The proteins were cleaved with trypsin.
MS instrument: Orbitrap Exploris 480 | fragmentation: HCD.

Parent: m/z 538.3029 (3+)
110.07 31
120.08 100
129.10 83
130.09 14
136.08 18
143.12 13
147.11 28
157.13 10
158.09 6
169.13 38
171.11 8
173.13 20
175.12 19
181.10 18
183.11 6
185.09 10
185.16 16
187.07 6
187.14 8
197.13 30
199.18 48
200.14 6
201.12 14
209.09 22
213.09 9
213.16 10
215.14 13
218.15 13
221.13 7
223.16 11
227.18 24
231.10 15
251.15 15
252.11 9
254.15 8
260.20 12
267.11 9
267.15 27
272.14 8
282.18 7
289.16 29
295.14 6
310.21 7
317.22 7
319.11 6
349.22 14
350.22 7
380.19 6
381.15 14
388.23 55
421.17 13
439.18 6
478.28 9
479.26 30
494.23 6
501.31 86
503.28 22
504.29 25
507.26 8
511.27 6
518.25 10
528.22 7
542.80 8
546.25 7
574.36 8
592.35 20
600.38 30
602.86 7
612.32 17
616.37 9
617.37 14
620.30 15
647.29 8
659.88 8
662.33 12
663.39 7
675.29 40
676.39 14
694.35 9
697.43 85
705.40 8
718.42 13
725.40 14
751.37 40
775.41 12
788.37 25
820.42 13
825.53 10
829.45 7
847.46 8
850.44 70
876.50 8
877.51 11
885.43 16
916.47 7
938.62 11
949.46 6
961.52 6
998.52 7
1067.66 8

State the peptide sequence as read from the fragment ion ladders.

In neutral form, the 3+ precursor at m/z 538.3029 has a mass of 1611.887 Da.

y ladder, starting at 19.018 for water plus a proton, read from the C-terminus:
y1 175.12: +156.10 = R
y ion 289.16: +114.04 = perhaps N, or G + G
y ion 388.23: +99.07 = V
y ion 501.31: +113.08 = L/I
y ion 600.38: +99.07 = V
y ion 697.43: +97.05 = P
y ion 825.53: +128.10 = K
y ion 938.62: +113.09 = L/I
y ion 1067.66: +129.04 = E
Delta (MH+ - last y): 545.23 = residues not identified by this step

Starting from a proton (1.007), the b series reads from the N-terminus:
b2 295.14: +294.13 = perhaps F + F
b4 546.25: +251.11 = tentatively H + N, order unknown
b5 675.29: +129.04 = E
b6 788.37: +113.08 = L/I
b7 916.47: +128.10 = K

Putting the steps together: (294.13 Da)(251.11 Da)ELKPVLV(114.04 Da)R. This is not a full sequence. Each L may be isoleucine.

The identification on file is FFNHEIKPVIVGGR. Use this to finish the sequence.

- FF: calculated 294.137, observed 294.13
- NH: calculated 251.102, observed 251.11
- GG: calculated 114.043, observed 114.04
Its calculated mass is 1611.889 Da, and the precursor gives 1611.887.

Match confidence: 0.99
Peak annotations:
110.07 → Imm-H
120.08 → Imm-F
158.09 → y1-NH3
175.12 → y1
267.15 → a2
272.14 → y3-NH3
289.16 → y3
295.14 → b2
310.21 → int. PVI
349.22 → y7^2
380.19 → int. HEI
381.15 → int. NHE
388.23 → y4
494.23 → int. NHEI
501.31 → y5
507.26 → b8^2
518.25 → a4
528.22 → int. FNHE
546.25 → b4
600.38 → y6
602.86 → y11^2
647.29 → a5
659.88 → y12^2
675.29 → b5
697.43 → y7
788.37 → b6
825.53 → y8
916.47 → b7
938.62 → y9
1067.66 → y10